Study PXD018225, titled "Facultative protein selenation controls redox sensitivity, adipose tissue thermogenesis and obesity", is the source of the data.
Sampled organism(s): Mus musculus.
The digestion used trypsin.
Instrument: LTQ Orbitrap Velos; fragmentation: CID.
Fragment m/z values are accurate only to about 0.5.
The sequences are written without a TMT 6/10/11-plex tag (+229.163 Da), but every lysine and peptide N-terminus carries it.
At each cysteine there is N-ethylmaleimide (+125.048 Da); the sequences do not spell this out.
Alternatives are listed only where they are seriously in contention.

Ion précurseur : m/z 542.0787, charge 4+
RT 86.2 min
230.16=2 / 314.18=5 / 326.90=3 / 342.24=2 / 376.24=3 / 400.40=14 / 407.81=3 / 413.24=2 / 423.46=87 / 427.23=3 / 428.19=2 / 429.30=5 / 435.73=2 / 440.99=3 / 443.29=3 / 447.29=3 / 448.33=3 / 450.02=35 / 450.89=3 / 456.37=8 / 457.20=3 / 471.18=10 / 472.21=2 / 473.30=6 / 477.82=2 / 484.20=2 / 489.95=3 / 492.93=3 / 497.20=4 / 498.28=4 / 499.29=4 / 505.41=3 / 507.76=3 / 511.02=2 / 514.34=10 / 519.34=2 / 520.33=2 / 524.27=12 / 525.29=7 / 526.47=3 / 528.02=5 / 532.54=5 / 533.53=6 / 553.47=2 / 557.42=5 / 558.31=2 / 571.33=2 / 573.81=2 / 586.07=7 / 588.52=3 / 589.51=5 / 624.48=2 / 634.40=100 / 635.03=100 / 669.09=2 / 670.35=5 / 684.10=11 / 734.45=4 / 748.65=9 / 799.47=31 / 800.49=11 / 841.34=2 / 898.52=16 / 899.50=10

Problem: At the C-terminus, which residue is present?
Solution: Residue: arginine (R).

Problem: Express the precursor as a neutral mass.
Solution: With 1.00728 as the proton mass, (m/z − 1.00728) × 4 = 2164.286 Da.

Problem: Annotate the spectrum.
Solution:
571.33 y5
507.76 y9++
634.40 y12++ +PGV
423.46 y12+++
684.10 y13++ +V
748.65 y14++ +E
670.35 b4
799.47 b5 +E
400.40 b5++
898.52 b6 +V
450.02 b6++
800.49 b5 isotope
899.50 b6 isotope

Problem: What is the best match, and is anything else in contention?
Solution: LLTLEVPGVAESRPSVLR
P(correct): 0.99

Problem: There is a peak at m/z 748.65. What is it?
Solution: You are looking at y14++ at m/z 748.65, which corresponds to the last 14 residues (EVPGVAESRPSVLR), charge 2+.

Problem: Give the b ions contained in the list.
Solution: b4, b5 and b6.